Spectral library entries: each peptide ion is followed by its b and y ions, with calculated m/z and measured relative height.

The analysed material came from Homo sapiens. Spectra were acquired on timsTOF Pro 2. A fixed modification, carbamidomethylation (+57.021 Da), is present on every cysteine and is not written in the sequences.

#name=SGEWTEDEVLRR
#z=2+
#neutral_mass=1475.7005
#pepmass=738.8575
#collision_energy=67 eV
m/z	intensité	attribution
175.119	47	y1
274.103	43	b3
331.220	53	y2
460.183	44	b4
543.373	41	y4
561.230	21	b5
672.415	32	y5
690.273	42	b6
787.442	45	y6
805.300	43	b7
916.485	100	y7
934.342	17	b8
1017.532	64	y8
1146.495	47	b10
1203.612	40	y9
$$$$

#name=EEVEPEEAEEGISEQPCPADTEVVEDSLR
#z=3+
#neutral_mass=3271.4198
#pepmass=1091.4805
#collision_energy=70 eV
m/z	intensité	attribution
175.119	41	y1
259.092	50	b2
288.203	48	y2
358.161	47	b3
375.235	50	y3
487.203	40	b4
490.262	32	y4
584.256	24	b5
619.305	62	y5
665.828	94	y12^2
713.299	26	b6
718.373	49	y6
745.843	32	y13^2
794.370	100	y14^2
817.441	82	y7
842.341	38	b7
858.399	40	y15^2
913.379	61	b8
922.920	20	y16^2
946.484	45	y8
966.436	83	y17^2
1042.421	33	b9
1047.532	27	y9
1051.489	15	y19^2
1116.010	28	y20^2
1162.559	21	y10
1171.464	9	b10
1180.531	5	y21^2
1216.050	12	y22^2
1228.485	45	b11
1233.596	19	y11
1280.571	24	y23^2
1330.649	73	y12
1341.569	27	b12
1393.619	33	y25^2
1428.601	20	b13
1458.140	11	y26^2
1490.679	20	y13
1507.675	20	y27^2
1557.644	26	b14
1587.732	36	y14
1685.702	35	b15
1715.791	17	y15
1782.755	28	b16
1844.833	5	y16
1931.865	27	y17
1942.786	9	b17
$$$$

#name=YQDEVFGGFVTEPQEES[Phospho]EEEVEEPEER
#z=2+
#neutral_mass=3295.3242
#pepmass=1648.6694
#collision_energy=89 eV
m/z	intensité	attribution
292.129	28	b2
304.162	29	y2
407.156	32	b3
433.204	29	y3
530.257	100	y4
536.199	80	b4
635.267	24	b5
659.299	43	y5
782.336	18	b6
788.342	38	y6
839.357	26	b7
887.411	38	y7
896.378	39	b8
1016.453	26	y8
1043.447	17	b9
1142.515	28	b10
1145.496	9	y9
1243.563	24	b11
1274.538	16	y10
1372.606	14	b12
1469.658	5	b13
1570.579	10	y12
1699.622	17	y13
1855.802	21	b16
1924.733	21	y15
$$$$

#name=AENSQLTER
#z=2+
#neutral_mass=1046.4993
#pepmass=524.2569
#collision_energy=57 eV
m/z	intensité	attribution
175.119	17	y1
201.087	18	b2
304.162	18	y2
315.130	14	b3
402.162	7	b4
405.209	49	y3
518.293	57	y4
646.352	50	y5
733.384	26	y6
744.352	11	b7
847.427	100	y7
976.469	11	y8
$$$$

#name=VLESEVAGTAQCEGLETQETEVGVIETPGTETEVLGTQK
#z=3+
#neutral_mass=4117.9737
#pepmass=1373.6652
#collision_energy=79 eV
m/z	intensité	attribution
342.202	60	b3
433.241	100	y4
546.325	81	y5
558.277	66	b5
645.393	72	y6
657.345	41	b6
728.383	53	b7
774.436	48	y7
785.404	60	b8
875.483	38	y8
886.452	59	b9
1004.526	39	y9
1044.539	58	y20^2
1085.547	24	b11
1259.648	36	y12
1288.135	69	y24^2
1360.695	27	y13
1374.621	51	b13
1489.738	48	y14
1602.822	42	y15
1758.912	51	y17
$$$$

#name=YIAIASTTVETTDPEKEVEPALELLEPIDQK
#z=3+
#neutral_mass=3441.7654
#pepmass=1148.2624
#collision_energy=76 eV
m/z	intensité	attribution
275.171	42	y2
277.155	56	b2
348.192	80	b3
390.198	53	y3
461.276	15	b4
503.282	27	y4
532.313	42	b5
599.340	20	y10^2
600.335	100	y5
619.345	14	b6
683.385	62	y12^2
729.378	23	y6
747.906	23	y13^2
797.440	14	y14^2
821.440	10	b8
842.462	26	y7
920.509	14	b9
925.457	18	b17^2
926.009	14	y16^2
955.546	17	y8
974.991	19	b18^2
1039.057	18	y18^2
1039.512	22	b19^2
1049.551	12	b10
1084.589	24	y9
1088.039	17	b20^2
1096.570	18	y19^2
1123.557	15	b21^2
1147.094	5	y20^2
1150.599	14	b11
1180.099	22	b22^2
1197.618	10	y21^2
1197.672	11	y10
1244.621	6	b23^2
1251.647	11	b12
1262.139	17	y22^2
1268.710	15	y11
1301.163	16	b24^2
1311.673	11	y23^2
1362.197	15	y24^2
1365.762	18	y12
1366.674	3	b13
1412.721	25	y25^2
1422.226	28	b26^2
1456.237	10	y26^2
1491.756	36	y27^2
1494.805	6	y13
1548.298	7	y28^2
1583.816	33	y29^2
1584.808	30	b29^2
1592.769	2	b15
1593.873	6	y14
1640.358	9	y30^2
1722.916	6	y15
1948.975	9	b18
$$$$

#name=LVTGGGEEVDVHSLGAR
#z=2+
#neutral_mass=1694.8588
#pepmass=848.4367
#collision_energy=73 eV
m/z	intensité	attribution
213.160	29	b2
303.178	31	y3
314.207	12	b3
371.229	32	b4
416.262	37	y4
485.272	35	b6
503.294	71	y5
614.314	36	b7
640.353	75	y6
739.421	48	y7
743.357	32	b8
842.425	21	b9
854.448	100	y8
953.516	44	y9
957.452	13	b10
1082.559	44	y10
1193.580	18	b12
1211.601	11	y11
1268.623	20	y12
1280.612	8	b13
1325.644	26	y13
1382.666	23	y14
1483.714	18	y15
$$$$

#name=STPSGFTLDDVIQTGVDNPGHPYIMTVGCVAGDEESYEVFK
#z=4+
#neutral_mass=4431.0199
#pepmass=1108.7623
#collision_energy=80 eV
m/z	intensité	attribution
286.140	75	b3
294.181	64	y2
343.181	62	y5^2
430.193	13	b5
522.292	27	y4
573.253	100	y9^2
637.283	37	y11^2
678.309	24	b7
685.356	66	y5
766.832	63	y13^2
772.388	36	y6
844.877	56	y15^2
901.430	9	y7
906.420	44	b9
1030.473	9	y8
1120.516	11	b11
1145.500	62	y9
1147.521	9	y20^2
1202.521	37	y10
1256.603	70	b24^2
1273.558	38	y11
1293.088	37	y23^2
1322.123	27	b25^2
1361.658	22	b13
1372.627	57	y12
1372.647	27	b26^2
1450.692	8	b28^2
1462.706	48	b14
1485.668	41	y27^2
1530.708	32	b29^2
1532.657	18	y13
1589.679	35	y14
1600.221	34	y29^2
$$$$

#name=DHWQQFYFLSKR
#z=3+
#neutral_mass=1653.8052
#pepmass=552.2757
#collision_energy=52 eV
m/z	intensité	attribution
175.119	13	y1
253.093	100	b2
284.119	3	b4^2
303.214	6	y2
325.703	10	y5^2
348.148	12	b5^2
390.246	24	y3
439.172	39	b3
503.330	24	y4
567.231	16	b4
650.398	56	y5
695.290	25	b5
813.462	21	y6
842.358	10	b6
960.530	13	y7
1005.421	6	b7
1088.589	1	y8
1216.647	4	y9
$$$$

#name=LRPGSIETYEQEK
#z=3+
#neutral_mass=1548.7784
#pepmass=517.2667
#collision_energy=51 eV
m/z	intensité	attribution
270.192	100	b2
404.214	53	y3
424.267	57	b4
511.299	54	b5
533.257	26	y4
696.320	23	y5
797.368	47	y6
$$$$

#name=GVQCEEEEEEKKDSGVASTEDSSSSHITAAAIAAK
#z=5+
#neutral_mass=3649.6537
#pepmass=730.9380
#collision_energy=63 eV
m/z	intensité	attribution
218.150	75	y2
285.156	36	b3
289.187	48	y3
402.271	19	y4
473.308	77	y5
544.345	55	y6
574.229	36	b5
716.430	42	y8
738.320	28	b12^2
829.514	48	y9
830.413	50	y17^2
832.314	77	b7
873.929	100	y18^2
966.573	29	y10
1219.442	30	b10
1227.669	27	y13
1429.728	8	y15
$$$$

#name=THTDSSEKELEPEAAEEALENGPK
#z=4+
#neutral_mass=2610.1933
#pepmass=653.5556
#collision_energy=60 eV
m/z	intensité	attribution
239.114	88	b2
244.166	87	y2
301.187	34	y3
340.162	49	b3
415.230	23	y4
455.188	100	b4
508.220	48	b9^2
542.221	55	b5
544.273	40	y5
629.253	38	b6
629.283	52	b11^2
657.357	56	y6
677.828	52	y13^2
728.394	71	y7
742.331	52	b13^2
742.349	61	y14^2
758.295	62	b7
777.850	58	b14^2
813.368	40	b15^2
857.436	45	y8
886.390	52	b8
986.479	72	y9
1015.433	46	b9
1057.516	54	y10
1257.559	44	b11
$$$$

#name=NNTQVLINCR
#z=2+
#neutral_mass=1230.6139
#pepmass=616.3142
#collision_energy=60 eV
m/z	intensité	attribution
175.119	5	y1
229.093	19	b2
330.141	8	b3
335.150	15	y2
449.193	52	y3
458.199	5	b4
557.268	1	b5
562.277	75	y4
670.352	7	b6
675.361	100	y5
774.429	68	y6
902.488	64	y7
1003.535	21	y8
1117.578	3	y9
$$$$